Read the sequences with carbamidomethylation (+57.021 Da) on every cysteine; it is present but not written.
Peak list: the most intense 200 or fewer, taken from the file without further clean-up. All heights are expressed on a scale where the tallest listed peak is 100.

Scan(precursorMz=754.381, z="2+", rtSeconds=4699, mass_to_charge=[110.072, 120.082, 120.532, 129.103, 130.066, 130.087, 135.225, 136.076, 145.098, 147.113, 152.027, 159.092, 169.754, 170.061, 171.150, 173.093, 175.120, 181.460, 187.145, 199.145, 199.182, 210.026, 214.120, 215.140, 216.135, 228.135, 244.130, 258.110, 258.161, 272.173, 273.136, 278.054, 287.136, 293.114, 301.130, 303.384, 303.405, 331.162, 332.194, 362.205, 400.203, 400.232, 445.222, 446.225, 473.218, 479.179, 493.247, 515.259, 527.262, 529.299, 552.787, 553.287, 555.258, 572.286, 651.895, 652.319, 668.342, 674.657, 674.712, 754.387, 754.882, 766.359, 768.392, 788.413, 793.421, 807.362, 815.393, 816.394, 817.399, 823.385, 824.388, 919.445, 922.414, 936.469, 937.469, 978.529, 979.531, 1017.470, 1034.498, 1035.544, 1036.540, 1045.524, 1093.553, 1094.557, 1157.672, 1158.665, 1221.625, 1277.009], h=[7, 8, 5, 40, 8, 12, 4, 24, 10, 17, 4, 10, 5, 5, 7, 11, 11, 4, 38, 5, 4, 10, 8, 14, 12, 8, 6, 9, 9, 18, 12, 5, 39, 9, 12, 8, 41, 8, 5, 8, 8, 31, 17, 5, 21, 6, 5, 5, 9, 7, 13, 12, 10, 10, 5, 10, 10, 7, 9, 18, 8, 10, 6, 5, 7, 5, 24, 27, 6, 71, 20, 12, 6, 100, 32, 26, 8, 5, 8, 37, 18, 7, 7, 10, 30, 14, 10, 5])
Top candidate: TANWVLGNHDQPR
Probability: 0.90
Modifications: none
Chemical formula: C65H98N22O20
Share of listed intensity explained: 45%
Protein: alpha-glucosidase (Mal-A5, Q5U124)
Protein positions: 371-383
Observed mass: 1506.747 Da
Order not fixed by the main ion series: T1-A2
Peak annotations: 110.07 Imm-H, 145.10 a2, 159.09 Imm-W, 173.09 b2, 175.12 y1, 272.17 y2, 273.14 internal NW-CO, 287.14 b3, 301.13 internal NW, 400.23 y3, 445.22 a4, 446.23 a4 isotope, 473.22 b4, 515.26 y4, 555.26 b5-NH3, 572.29 b5, 652.32 y5, 766.36 y6, 823.39 y7, 824.39 y7 isotope, 919.45 y8-NH3, 936.47 y8, 937.47 y8 isotope, 1035.54 y9, 1036.54 y9 isotope, 1221.63 y10

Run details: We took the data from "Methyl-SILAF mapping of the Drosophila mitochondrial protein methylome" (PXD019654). The sample material stems from Drosophila melanogaster. Digestion protease: trypsin. The fragmentation method was HCD.